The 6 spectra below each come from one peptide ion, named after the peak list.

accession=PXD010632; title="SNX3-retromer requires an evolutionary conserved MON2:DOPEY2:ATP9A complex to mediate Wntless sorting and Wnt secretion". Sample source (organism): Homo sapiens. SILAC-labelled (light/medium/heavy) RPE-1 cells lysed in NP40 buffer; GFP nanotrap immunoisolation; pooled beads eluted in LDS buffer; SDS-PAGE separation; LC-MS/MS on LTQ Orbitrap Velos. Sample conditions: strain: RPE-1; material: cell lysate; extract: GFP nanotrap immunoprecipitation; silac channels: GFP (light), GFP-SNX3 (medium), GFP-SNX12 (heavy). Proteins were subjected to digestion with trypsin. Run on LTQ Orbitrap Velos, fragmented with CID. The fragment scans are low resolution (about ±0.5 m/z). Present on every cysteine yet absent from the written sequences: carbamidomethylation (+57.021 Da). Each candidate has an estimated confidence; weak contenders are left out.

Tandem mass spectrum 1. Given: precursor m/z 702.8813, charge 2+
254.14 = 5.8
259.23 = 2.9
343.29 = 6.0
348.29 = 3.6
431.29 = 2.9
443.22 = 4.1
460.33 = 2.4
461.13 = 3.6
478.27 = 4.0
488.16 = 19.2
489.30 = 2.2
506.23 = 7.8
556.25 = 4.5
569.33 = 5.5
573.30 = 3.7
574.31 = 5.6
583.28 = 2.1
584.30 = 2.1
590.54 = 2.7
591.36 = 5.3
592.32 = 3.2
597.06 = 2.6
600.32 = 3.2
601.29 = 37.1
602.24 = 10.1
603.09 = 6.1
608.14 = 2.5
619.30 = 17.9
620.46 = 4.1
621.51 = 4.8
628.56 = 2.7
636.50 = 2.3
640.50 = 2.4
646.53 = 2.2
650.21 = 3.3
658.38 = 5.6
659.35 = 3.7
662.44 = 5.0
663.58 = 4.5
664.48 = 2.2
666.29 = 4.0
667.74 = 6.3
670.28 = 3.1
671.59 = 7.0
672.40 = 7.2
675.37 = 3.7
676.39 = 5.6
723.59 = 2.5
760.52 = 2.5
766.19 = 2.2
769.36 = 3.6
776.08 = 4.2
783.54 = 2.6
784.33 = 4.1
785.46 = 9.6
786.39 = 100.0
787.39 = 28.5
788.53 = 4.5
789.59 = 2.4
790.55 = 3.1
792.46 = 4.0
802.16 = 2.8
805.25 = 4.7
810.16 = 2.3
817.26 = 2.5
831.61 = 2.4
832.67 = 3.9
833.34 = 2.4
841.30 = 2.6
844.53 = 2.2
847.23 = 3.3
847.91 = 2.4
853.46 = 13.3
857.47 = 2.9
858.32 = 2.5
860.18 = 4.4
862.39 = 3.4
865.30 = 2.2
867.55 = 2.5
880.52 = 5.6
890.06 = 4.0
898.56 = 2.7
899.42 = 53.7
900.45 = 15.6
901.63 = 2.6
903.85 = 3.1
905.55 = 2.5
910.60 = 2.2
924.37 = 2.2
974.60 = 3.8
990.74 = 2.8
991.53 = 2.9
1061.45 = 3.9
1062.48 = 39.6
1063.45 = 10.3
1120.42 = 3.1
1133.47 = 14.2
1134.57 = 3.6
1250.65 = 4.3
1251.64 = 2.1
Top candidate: GTLAYLPEEYIK(+8)
Confidence: 99%
Other possibilities: none
Precursor error: +3.7 ppm | Neutral mass: 1403.748 Da
Explained peaks: 786.39 = y6; 899.42 = y7; 1062.48 = y8; 601.29 = b6-H2O; 787.39 = y6 iso1; 488.16 = b5-H2O; 619.30 = b6; 900.45 = y7 iso1; 1133.47 = y9; 1063.45 = y8 iso1; 602.24 = b6-H2O iso1; 506.23 = b5; 254.14 = b3-H2O; 1250.65 = b11; 620.46 = b6 iso1; 478.27 = a5; 1134.57 = y9 iso1; 769.36 = y6-NH3; 431.29 = y3; 489.30 = b5-H2O iso1; 1251.64 = b11 iso1

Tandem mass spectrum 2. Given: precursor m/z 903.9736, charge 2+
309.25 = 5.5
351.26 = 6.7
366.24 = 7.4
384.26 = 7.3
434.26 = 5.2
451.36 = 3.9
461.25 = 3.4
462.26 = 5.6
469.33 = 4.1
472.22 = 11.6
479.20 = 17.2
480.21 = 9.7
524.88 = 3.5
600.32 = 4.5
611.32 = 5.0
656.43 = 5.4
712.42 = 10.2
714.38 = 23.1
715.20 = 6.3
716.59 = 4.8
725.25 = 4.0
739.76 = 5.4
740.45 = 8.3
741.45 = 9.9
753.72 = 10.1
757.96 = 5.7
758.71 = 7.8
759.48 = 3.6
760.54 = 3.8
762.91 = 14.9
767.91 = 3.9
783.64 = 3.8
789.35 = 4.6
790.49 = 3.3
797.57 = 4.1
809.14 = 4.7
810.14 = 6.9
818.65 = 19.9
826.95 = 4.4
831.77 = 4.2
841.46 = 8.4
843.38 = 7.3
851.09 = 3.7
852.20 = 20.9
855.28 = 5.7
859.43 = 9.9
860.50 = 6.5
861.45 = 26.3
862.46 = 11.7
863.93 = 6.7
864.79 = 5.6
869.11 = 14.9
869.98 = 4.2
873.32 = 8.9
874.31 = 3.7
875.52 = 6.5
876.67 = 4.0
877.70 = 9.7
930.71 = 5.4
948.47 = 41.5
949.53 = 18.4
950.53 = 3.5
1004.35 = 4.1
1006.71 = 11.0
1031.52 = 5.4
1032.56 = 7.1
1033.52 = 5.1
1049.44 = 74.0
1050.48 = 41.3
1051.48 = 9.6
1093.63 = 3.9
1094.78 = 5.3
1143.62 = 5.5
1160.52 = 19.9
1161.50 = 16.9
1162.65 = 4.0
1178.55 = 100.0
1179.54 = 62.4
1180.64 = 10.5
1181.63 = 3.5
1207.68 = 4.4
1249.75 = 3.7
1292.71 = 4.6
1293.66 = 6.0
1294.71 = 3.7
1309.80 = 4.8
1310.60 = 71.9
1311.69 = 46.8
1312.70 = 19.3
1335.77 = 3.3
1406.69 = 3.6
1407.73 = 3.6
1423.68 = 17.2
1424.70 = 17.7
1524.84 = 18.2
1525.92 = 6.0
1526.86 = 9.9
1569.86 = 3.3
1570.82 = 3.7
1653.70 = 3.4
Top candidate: GPQTLK(+4)ETSFNQAYGR(+6)
Confidence: 99%
Other possibilities: none
Precursor error: +1.2 ppm | Neutral mass: 1805.933 Da
Explained peaks: 1178.55 = y10; 1049.44 = y9; 1310.60 = y11; 1179.54 = y10 iso1; 1311.69 = y11 iso1; 948.47 = y8; 1050.48 = y9 iso1; 861.45 = y7; 714.38 = y6; 1160.52 = y10-H2O; 949.53 = y8 iso1; 1524.84 = y13; 1424.70 = y12 iso1; 479.20 = b5-H2O; 1423.68 = y12; 762.91 = y13++; 862.46 = y7 iso1; 472.22 = y4; 712.42 = y12++; 741.45 = b7-NH3; 859.43 = b8; 841.46 = b8-H2O; 740.45 = b7-H2O; 366.24 = b4-H2O; 843.38 = y7-H2O; 1032.56 = y9-NH3; 875.52 = y15++; 860.50 = b8 iso1; 715.20 = y6 iso1; 1525.92 = y13 iso1; 1293.66 = y11-NH3; 1031.52 = y9-H2O; 1033.52 = y9-NH3 iso1; 611.32 = b6-H2O; 1292.71 = y11-H2O; 600.32 = y5; 826.95 = y14++; 1207.68 = b11; 469.33 = a5; 1093.63 = b10; 1294.71 = y11-NH3 iso1; 1570.82 = b14 iso1; 1569.86 = b14; 1335.77 = b12

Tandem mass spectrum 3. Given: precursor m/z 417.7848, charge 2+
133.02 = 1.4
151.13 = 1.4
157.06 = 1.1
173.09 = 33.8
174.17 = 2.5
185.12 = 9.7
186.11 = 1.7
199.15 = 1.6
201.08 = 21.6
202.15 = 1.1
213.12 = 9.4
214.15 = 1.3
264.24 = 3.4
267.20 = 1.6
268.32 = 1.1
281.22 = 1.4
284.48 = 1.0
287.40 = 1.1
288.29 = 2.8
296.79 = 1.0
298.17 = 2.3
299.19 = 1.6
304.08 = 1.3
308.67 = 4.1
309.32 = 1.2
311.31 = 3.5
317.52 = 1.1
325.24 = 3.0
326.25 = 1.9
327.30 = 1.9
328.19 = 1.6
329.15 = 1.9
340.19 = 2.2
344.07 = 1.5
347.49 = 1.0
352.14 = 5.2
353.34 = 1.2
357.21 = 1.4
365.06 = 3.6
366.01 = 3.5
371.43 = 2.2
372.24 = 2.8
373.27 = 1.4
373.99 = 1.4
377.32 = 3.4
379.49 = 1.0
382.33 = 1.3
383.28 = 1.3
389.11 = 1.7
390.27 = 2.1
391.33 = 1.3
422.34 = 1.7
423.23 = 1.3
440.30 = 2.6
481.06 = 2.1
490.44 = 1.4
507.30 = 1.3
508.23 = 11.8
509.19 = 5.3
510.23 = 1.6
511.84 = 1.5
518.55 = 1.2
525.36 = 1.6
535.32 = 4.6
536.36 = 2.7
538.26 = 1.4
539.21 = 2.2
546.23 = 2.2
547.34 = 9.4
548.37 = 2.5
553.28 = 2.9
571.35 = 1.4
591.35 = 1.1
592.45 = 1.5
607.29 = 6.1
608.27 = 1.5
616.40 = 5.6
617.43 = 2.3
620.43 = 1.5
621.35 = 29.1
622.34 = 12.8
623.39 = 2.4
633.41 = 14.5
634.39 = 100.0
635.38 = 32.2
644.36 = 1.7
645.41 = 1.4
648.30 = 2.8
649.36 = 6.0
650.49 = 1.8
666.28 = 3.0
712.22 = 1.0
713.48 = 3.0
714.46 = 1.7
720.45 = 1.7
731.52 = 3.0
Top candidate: SLSGLILK(+4)
Confidence: 99%
Other possibilities: none
Precursor error: +3.2 ppm | Neutral mass: 833.555 Da
Explained peaks: 634.39 = y6; 173.09 = a2; 635.38 = y6 iso1; 201.08 = b2; 547.34 = y5; 616.40 = y6-H2O; 377.32 = y3; 264.24 = y2; 553.28 = b6-H2O; 440.30 = b5-H2O; 548.37 = y5 iso1

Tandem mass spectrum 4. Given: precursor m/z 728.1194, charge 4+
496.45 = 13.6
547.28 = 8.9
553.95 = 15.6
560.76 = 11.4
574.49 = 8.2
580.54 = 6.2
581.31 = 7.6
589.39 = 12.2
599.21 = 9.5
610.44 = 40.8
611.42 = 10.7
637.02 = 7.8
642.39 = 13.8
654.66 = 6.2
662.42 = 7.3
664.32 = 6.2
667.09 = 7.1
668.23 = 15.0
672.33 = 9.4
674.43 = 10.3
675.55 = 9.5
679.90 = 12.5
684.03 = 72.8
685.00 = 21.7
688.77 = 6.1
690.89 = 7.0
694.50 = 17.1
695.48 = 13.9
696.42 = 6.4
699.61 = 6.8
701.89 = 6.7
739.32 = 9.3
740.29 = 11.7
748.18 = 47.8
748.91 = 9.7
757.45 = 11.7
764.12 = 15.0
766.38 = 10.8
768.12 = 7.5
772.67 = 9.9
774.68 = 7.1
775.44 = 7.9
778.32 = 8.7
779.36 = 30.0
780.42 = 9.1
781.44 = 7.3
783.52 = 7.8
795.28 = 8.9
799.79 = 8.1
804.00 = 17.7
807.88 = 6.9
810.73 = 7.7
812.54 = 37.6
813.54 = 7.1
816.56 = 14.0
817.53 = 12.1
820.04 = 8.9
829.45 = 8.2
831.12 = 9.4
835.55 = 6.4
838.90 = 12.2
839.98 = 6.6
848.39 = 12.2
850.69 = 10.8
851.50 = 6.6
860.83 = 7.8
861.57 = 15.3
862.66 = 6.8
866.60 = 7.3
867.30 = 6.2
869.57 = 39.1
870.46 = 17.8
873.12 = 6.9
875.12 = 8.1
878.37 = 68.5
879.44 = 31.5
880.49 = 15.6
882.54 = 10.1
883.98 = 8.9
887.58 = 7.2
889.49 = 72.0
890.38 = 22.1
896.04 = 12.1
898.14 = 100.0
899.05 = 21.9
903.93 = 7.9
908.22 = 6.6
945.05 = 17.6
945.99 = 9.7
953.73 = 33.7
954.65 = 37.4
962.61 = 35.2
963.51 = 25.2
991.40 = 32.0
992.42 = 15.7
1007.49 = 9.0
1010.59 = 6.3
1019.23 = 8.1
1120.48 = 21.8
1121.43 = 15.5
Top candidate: RVPNSNPPEYEFLWGLRSYHETSK isolated at M+3
Confidence: 90%
Other possibilities: none
Neutral mass: 2908.448 Da (M+3 peak)
Explained peaks: 812.54 = y13++; 991.40 = b9; 1120.48 = y9; 992.42 = b9 iso1; 1121.43 = y9 iso1; 668.23 = b6; 642.39 = b11++; 1007.49 = y8

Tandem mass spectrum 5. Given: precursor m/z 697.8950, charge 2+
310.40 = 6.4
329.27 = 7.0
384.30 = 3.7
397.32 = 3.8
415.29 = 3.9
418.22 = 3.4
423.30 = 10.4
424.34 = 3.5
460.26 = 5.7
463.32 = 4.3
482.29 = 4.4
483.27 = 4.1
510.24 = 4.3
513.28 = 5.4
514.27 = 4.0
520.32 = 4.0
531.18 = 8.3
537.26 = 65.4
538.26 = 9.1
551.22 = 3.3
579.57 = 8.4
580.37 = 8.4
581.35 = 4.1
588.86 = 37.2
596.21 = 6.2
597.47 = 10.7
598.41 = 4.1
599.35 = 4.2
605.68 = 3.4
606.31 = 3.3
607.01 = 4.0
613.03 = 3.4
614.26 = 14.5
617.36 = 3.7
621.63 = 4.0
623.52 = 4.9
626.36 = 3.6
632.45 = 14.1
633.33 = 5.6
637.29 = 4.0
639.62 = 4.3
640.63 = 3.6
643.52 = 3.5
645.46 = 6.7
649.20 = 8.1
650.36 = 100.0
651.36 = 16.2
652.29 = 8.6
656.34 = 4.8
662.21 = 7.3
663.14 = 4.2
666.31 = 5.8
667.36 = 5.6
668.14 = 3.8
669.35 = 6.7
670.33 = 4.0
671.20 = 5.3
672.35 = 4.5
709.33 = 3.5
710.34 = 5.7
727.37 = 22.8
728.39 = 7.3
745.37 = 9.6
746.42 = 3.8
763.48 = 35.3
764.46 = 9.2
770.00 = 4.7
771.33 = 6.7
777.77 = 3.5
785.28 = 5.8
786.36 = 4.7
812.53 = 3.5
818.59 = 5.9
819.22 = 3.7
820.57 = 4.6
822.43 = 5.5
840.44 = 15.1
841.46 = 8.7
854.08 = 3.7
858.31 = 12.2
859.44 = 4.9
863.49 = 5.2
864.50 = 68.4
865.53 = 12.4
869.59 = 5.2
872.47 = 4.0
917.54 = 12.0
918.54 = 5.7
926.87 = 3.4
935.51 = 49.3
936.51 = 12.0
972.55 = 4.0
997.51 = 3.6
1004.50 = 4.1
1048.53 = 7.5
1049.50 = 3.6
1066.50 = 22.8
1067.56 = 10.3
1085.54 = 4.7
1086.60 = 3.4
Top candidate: LSQMATILNLER(+6)
Confidence: 99%
Other possibilities: none
Precursor error: +4.3 ppm | Neutral mass: 1393.775 Da
Explained peaks: 650.36 = y5; 864.50 = y7; 537.26 = y4; 935.51 = y8; 588.86 = y10-H2O++; 763.48 = y6; 727.37 = b7-H2O; 1066.50 = y9; 651.36 = y5 iso1; 840.44 = b8-H2O; 614.26 = b6-H2O; 865.53 = y7 iso1; 858.31 = b8; 936.51 = y8 iso1; 917.54 = y8-H2O; 423.30 = y3; 745.37 = b7; 764.46 = y6 iso1; 538.26 = y4 iso1; 531.18 = b5; 1048.53 = y9-H2O; 460.26 = b4; 513.28 = b5-H2O; 859.44 = b8 iso1; 1085.54 = b10; 972.55 = b9; 424.34 = y3 iso1; 1086.60 = b10 iso1

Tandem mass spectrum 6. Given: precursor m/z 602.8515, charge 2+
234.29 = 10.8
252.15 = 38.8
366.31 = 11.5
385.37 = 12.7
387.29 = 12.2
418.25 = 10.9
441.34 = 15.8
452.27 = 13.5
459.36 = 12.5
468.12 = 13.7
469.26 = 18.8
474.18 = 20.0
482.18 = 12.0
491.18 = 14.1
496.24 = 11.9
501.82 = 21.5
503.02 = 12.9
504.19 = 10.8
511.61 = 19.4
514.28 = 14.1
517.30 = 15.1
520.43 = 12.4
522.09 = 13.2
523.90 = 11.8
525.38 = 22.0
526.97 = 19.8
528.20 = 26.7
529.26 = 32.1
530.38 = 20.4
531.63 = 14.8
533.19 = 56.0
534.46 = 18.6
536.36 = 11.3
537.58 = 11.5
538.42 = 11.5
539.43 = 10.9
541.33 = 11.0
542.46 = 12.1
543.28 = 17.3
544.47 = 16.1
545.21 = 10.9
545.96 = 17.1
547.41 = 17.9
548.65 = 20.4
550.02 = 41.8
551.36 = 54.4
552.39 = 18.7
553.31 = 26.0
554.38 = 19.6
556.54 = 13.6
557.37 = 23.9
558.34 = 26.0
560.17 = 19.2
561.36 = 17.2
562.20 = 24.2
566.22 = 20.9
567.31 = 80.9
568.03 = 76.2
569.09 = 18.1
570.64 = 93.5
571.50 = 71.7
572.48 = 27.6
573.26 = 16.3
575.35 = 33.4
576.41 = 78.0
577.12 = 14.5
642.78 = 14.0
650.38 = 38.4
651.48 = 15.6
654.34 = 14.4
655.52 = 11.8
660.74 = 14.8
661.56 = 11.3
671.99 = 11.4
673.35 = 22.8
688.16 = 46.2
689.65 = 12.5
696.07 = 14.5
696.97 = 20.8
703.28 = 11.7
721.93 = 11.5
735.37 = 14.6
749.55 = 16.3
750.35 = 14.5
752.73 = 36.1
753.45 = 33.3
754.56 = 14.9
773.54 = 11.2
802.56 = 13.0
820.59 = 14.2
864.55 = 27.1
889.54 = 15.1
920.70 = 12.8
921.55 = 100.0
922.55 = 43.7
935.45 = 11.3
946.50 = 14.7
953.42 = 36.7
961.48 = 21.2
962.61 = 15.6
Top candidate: M(ox)K(+8)GDVVVSLPK(+8)
Confidence: 99%
Other possibilities: none
Precursor error: +1.4 ppm | Neutral mass: 1203.688 Da
Explained peaks: 921.55 = y9; 551.36 = y5; 922.55 = y9 iso1; 252.15 = y2; 650.38 = y6; 953.42 = b9; 753.45 = b7; 529.26 = y10++; 864.55 = y8; 552.39 = y5 iso1; 749.55 = y7; 651.48 = y6 iso1; 754.56 = b7 iso1; 735.37 = b7-H2O; 654.34 = b6; 452.27 = y4